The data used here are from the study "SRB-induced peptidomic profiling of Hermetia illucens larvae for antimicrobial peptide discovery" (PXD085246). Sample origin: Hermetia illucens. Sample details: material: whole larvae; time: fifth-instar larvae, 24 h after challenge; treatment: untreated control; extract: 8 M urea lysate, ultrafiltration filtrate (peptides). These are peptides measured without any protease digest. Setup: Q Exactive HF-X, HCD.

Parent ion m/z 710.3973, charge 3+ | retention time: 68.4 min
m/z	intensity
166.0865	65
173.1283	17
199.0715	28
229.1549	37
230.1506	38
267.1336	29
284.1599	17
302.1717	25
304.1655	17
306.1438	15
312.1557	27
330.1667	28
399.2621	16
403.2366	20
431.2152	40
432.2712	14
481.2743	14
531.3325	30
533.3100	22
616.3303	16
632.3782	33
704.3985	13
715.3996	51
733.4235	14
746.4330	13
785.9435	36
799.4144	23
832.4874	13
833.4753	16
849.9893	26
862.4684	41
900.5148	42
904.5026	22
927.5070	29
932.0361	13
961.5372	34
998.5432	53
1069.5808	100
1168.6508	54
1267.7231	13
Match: [+42.0106]-SSITKGVFVVAAKRTAFGTF [99%]
Modified residues: acetylation on the N-terminus
Chemical formula: C99H157N25O27
Theoretical neutral mass: 2128.1681 Da
Mass error: +0.9 ppm
Share of listed intensity explained: 77%
Bonds covered: 13 of 19
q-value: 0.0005
Organism: Hermetia illucens
Order not fixed by the main ion series: S1-I3, R14-G18
Identified fragments:
1069.5808	y10
166.0865	y1
1168.6508	y11
998.5432	y9
715.3996	b7
900.5148	y17++
862.4684	b8
431.2152	b4
230.1506	int(TK)
785.9435	y15++
961.5372	b9
927.5070	y8
267.1336	y2
330.1667	b3
199.0715	b2-H2O
312.1557	b3-H2O
849.9893	y16++
302.1717	a3
799.4144	y7
403.2366	int(GVFV)
304.1655	int(GVF)
616.3303	b6
306.1438	y3-H2O
481.2743	b9++
932.0361	b18++
1267.7231	y12
704.3985	prec-H2O+++